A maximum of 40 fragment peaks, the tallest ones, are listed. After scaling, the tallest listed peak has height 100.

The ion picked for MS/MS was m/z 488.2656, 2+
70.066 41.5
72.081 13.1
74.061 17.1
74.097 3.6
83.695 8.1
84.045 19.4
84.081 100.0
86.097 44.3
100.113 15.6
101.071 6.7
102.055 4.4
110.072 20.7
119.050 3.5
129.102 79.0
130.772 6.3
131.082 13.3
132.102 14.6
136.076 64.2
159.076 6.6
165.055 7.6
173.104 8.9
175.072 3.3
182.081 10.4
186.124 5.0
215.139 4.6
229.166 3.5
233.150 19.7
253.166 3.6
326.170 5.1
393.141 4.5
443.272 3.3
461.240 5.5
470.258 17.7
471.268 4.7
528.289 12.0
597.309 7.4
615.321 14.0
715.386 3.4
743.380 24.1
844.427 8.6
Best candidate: TRNVGSQTL
ID confidence: 0.99
PTMs: none
Chemical formula: C39H70N14O15
Mass error: +2.2 ppm
Species: Homo sapiens
Observed mass: 974.517 Da
Residues whose order the peaks leave open: T1-V4
Fragment ions:
  86.097 L/I immonium
  743.380 b7
  233.150 y2
  84.045 Q-NH3 immonium
  74.061 a1
  132.102 y1
  615.321 b6
  72.081 V immonium
  528.289 b5
  844.427 b8
  597.309 b6-H2O
  101.071 Q immonium
  471.268 b4
  215.139 y2-H2O
  715.386 a7
  443.272 a4

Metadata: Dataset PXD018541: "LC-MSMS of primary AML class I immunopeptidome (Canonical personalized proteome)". The material is from Homo sapiens. Experimental condition: material: leukemic blasts; clinical group: acute myeloid leukemia; extract: MHC class I peptides. The spectra come from peptides that were not subjected to protease digestion. Instrument of acquisition: Q Exactive HF.